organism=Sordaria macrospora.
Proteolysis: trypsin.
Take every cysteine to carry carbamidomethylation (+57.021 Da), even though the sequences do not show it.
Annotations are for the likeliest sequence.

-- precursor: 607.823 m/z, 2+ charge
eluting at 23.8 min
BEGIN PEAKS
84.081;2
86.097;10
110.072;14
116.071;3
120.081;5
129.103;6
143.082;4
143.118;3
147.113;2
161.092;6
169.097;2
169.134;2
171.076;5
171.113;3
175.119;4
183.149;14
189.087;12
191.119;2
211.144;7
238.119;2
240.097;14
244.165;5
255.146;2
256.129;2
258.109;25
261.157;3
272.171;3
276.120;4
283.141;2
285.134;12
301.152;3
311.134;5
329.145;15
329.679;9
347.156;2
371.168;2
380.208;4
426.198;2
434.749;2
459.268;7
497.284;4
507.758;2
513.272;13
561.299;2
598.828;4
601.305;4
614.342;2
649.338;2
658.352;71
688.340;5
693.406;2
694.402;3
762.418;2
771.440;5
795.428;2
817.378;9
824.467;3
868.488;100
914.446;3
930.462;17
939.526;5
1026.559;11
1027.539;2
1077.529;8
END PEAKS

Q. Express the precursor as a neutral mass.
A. M = (m/z − 1.00728) × 2 = 1213.631 Da.

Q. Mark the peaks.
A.
  86.097 imm. L/I
  161.092 a2
  169.097 internal AP
  171.076 b2-H2O
  175.119 y1
  183.149 internal PI-CO
  189.087 b2
  211.144 internal PI
  238.119 internal SAP-H2O
  255.146 y2-NH3
  256.129 internal SAP
  258.109 b3-H2O
  272.171 y2
  276.120 b3
  329.145 b4-H2O
  329.679 y6²⁺
  347.156 b4
  426.198 b5-H2O
  434.749 y8²⁺
  561.299 y5
  658.352 y6
  771.440 y7
  868.488 y8
  939.526 y9
  1026.559 y10

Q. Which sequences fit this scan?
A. STSAPIPSTTPR (99%)

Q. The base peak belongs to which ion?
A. You are looking at y8 at m/z 868.488, which corresponds to the last 8 residues (PIPSTTPR), charge 1+.

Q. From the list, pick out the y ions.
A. y1, y2, y5, y6, y7, y8, y9 and y10.

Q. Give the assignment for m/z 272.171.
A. m/z 272.171, ion y2, the last 2 residues (PR), charge 1+.